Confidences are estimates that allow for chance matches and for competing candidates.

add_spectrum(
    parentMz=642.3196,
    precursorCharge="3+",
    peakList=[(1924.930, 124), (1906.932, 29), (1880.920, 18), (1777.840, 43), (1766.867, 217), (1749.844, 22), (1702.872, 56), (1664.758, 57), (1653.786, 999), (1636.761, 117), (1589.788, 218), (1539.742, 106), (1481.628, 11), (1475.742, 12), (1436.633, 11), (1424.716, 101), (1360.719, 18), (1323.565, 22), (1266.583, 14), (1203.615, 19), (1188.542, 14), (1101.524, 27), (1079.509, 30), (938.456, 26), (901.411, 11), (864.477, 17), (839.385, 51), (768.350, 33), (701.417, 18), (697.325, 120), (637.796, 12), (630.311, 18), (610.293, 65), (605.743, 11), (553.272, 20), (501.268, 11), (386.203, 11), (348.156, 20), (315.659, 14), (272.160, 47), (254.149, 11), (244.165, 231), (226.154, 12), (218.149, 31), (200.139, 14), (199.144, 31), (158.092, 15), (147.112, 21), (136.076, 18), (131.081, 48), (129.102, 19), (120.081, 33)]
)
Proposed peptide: [+57.0215]-TLNDM[+15.9949]RQEYEQLIAK 0.75
Identified fragments: 129.102: y1-H2O, 131.081: a1, 136.076: immonium Y, 147.112: y1, 200.139: y2-H2O, 218.149: y2, 244.165: a2, 254.149: b2-H2O, 272.160: b2, 386.203: b3, 701.417: y6, 864.477: y7, 1360.719: y11-CH4SO, 1424.716: y11, 1475.742: y12-CH4SO, 1481.628: b11, 1539.742: y12, 1589.788: y13-CH4SO, 1636.761: y13-NH3, 1653.786: y13, 1702.872: y14-CH4SO, 1749.844: y14-NH3, 1766.867: y14, 1924.930: prec

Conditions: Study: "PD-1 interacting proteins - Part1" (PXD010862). The biological source of the sample is Mus musculus. Sample details: material: CD4+ effector T cells; extract: Strep-Tactin affinity purification of PD-1 complexes. The digesting enzyme was trypsin. The instrument in this experiment was Orbitrap Fusion Lumos. Where isotope peaks gave a fragment's charge, it was converted to its singly charged m/z.